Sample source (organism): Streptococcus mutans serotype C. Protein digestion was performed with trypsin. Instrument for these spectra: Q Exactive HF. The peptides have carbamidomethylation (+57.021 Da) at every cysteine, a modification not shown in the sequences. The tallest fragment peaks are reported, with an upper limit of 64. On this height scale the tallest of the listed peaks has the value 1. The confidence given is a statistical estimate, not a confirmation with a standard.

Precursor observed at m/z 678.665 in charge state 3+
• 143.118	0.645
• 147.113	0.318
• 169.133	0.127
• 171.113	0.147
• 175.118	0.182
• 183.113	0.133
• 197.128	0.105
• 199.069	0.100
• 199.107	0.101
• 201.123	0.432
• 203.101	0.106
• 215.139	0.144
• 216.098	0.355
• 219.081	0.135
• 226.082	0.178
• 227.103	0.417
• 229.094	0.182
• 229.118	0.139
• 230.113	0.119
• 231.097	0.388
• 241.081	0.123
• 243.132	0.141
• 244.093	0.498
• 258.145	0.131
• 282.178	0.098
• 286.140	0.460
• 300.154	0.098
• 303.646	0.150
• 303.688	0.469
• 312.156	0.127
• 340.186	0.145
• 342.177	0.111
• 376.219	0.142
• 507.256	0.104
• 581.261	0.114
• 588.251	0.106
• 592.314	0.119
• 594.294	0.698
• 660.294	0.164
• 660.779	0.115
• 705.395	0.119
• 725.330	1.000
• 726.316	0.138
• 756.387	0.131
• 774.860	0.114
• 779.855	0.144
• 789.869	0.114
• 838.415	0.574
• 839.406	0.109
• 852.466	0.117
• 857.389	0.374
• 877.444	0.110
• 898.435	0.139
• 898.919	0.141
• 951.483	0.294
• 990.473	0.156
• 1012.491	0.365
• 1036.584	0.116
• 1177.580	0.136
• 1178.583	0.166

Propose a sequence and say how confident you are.
GIDLEEEAPEIIMSMTQK
Assignment confidence: 99%

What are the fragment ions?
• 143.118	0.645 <a2>
• 147.113	0.318 <y1>
• 169.133	0.127 <n/a>
• 171.113	0.147 <b2>
• 175.118	0.182 <n/a>
• 183.113	0.133 <n/a>
• 197.128	0.105 <n/a>
• 199.069	0.100 <n/a>
• 199.107	0.101 <n/a>
• 201.123	0.432 <n/a>
• 203.101	0.106 <n/a>
• 215.139	0.144 <n/a>
• 216.098	0.355 <n/a>
• 219.081	0.135 <n/a>
• 226.082	0.178 <n/a>
• 227.103	0.417 <n/a>
• 229.094	0.182 <n/a>
• 229.118	0.139 <n/a>
• 230.113	0.119 <n/a>
• 231.097	0.388 <n/a>
• 241.081	0.123 <n/a>
• 243.132	0.141 <n/a>
• 244.093	0.498 <n/a>
• 258.145	0.131 <a3>
• 282.178	0.098 <n/a>
• 286.140	0.460 <b3>
• 300.154	0.098 <n/a>
• 303.646	0.150 <n/a>
• 303.688	0.469 <n/a>
• 312.156	0.127 <n/a>
• 340.186	0.145 <PEI internal>
• 342.177	0.111 <n/a>
• 376.219	0.142 <y3>
• 507.256	0.104 <y4>
• 581.261	0.114 <n/a>
• 588.251	0.106 <n/a>
• 592.314	0.119 <n/a>
• 594.294	0.698 <y5>
• 660.294	0.164 <n/a>
• 660.779	0.115 <n/a>
• 705.395	0.119 <n/a>
• 725.330	1.000 <y6>
• 726.316	0.138 <n/a>
• 756.387	0.131 <n/a>
• 774.860	0.114 <n/a>
• 779.855	0.144 <n/a>
• 789.869	0.114 <n/a>
• 838.415	0.574 <y7>
• 839.406	0.109 <n/a>
• 852.466	0.117 <n/a>
• 857.389	0.374 <b8>
• 877.444	0.110 <n/a>
• 898.435	0.139 <n/a>
• 898.919	0.141 <n/a>
• 951.483	0.294 <n/a>
• 990.473	0.156 <n/a>
• 1012.491	0.365 <n/a>
• 1036.584	0.116 <n/a>
• 1177.580	0.136 <n/a>
• 1178.583	0.166 <n/a>

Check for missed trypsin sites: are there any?
Missed cleavages: none.

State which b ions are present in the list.
b2, b3 and b8.

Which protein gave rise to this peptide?
Ribosome biogenesis GTPase A (SMU_993, Q8DUE2), residues 228 to 245.

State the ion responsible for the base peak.
m/z 725.330 is y6: the last 6 residues (MSMTQK), charge 1+.